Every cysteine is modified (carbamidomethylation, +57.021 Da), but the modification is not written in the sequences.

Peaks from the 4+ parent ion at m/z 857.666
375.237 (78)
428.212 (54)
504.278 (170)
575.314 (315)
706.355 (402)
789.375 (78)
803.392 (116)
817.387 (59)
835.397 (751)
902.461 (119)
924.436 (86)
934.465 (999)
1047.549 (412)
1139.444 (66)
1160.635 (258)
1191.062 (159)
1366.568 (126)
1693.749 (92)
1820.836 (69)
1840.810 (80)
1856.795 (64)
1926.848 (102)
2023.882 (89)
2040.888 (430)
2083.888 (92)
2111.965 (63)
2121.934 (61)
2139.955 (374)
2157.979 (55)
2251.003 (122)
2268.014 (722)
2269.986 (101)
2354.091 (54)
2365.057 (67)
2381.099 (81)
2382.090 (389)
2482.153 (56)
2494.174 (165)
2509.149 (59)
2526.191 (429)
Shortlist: unidentified

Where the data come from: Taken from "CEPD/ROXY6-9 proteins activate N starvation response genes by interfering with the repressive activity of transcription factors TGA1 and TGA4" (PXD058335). The sample was sourced from Arabidopsis thaliana. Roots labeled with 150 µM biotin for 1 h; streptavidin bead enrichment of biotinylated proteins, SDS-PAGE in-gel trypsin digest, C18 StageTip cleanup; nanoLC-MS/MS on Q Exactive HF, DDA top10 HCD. Experimental condition: strain: Col-0; material: root; treatment: biotin 150 µM, 1 h; extract: streptavidin pull-down of biotinylated proteins. For digestion, trypsin was used. The spectra were recorded on Q Exactive HF. The peak lists were processed by MaxQuant, which moves fragments of known charge to their 1+ m/z.